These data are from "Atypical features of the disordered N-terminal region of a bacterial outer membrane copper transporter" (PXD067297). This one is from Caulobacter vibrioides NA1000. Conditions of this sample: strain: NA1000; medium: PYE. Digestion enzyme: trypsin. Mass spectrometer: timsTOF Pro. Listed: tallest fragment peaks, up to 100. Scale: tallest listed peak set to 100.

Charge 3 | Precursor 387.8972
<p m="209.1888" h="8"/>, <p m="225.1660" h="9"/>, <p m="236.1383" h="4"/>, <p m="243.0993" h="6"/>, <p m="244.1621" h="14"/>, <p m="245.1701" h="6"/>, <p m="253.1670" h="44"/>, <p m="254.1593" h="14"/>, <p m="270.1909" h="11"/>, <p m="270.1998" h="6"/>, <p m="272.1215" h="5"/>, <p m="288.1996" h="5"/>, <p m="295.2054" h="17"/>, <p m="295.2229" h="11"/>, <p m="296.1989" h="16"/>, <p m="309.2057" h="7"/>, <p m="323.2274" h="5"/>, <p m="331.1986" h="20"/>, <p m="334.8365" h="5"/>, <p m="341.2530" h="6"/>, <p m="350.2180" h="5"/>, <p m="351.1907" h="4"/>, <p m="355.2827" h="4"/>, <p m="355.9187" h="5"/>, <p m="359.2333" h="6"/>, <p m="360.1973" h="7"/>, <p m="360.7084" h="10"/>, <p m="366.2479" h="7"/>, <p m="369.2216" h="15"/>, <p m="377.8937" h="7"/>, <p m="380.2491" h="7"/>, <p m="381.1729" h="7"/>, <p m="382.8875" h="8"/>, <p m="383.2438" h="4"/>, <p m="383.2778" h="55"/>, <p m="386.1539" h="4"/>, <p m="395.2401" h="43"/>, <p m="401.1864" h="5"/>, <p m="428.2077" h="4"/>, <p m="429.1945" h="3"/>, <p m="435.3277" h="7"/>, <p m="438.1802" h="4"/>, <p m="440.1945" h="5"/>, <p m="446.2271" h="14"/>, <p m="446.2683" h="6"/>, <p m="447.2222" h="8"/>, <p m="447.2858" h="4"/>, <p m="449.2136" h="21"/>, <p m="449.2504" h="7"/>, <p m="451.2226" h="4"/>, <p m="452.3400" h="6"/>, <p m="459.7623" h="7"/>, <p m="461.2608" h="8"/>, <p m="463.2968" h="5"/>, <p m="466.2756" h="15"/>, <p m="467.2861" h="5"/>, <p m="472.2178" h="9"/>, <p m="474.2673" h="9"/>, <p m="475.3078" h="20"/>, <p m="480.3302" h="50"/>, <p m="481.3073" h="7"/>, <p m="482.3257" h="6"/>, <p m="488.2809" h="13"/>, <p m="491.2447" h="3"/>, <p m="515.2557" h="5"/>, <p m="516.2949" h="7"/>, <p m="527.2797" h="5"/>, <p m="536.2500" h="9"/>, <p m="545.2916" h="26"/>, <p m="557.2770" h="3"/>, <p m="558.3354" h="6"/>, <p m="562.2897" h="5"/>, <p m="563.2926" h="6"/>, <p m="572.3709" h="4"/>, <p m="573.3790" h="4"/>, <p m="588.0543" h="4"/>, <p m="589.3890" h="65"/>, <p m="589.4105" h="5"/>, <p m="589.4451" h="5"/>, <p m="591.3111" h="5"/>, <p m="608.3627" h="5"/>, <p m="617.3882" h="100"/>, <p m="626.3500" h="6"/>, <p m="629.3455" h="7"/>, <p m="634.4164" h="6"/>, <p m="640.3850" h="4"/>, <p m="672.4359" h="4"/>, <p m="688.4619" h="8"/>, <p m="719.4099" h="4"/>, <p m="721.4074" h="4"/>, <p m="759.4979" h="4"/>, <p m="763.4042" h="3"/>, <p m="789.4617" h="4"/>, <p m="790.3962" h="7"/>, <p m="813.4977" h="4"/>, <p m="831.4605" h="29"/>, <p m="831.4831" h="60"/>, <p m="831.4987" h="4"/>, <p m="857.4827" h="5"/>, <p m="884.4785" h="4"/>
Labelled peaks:
m/z 244.1621: y2
m/z 331.1986: y3
m/z 446.2271: y4
m/z 545.2916: y5
m/z 270.1909: b2
m/z 383.2778: b3
m/z 480.3302: b4
m/z 617.3882: b5
m/z 831.4831: b7
m/z 459.7623: b8^2
m/z 428.2077: y4-18
m/z 429.1945: y4-17
m/z 527.2797: y5-18
m/z 253.1670: b2-17
m/z 366.2479: b3-17
m/z 463.2968: b4-17
m/z 350.2180: b6-17^2
m/z 355.2827: a3
m/z 449.2136: int(PHVD)
m/z 536.2500: int(PHVDS)
Proposed peptide: IRIPHVDSPK, 0.99
Molecular formula: C52H88N16O14; Monoisotopic mass: 1160.6666 Da; Precursor error: +2.7 ppm; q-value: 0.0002; Measured neutral mass: 1160.670 Da; Order not fixed by the main ion series: I1-R2, P9-K10